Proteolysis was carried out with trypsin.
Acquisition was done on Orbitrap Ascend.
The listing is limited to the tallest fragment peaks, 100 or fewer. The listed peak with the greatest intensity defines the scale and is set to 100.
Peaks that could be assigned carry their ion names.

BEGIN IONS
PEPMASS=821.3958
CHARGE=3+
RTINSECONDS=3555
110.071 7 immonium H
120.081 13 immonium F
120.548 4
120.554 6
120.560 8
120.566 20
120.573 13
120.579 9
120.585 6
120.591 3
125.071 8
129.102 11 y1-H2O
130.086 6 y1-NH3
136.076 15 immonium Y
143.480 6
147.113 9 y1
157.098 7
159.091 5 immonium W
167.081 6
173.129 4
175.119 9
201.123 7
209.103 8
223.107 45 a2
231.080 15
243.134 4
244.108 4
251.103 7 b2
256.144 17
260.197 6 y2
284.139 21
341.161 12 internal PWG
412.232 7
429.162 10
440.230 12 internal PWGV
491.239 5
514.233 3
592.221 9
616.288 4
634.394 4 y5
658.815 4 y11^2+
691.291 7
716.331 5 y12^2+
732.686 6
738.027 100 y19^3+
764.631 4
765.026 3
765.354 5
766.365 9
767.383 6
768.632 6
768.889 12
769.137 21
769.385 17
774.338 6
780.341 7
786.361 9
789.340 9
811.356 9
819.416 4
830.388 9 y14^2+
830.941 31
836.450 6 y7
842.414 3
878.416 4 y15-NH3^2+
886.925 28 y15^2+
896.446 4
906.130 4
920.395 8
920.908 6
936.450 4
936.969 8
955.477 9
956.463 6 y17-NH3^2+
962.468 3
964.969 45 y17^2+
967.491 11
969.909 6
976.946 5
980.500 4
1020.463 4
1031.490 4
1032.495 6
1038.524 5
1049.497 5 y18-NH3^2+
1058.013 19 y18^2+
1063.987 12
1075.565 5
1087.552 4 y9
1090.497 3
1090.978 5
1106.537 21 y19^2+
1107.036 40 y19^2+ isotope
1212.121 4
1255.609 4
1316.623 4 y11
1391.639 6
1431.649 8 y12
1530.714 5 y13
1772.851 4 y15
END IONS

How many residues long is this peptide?
Residue count: 21.

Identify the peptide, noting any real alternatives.
SYPWGVIEVDNDNHSDFNLLK (confident)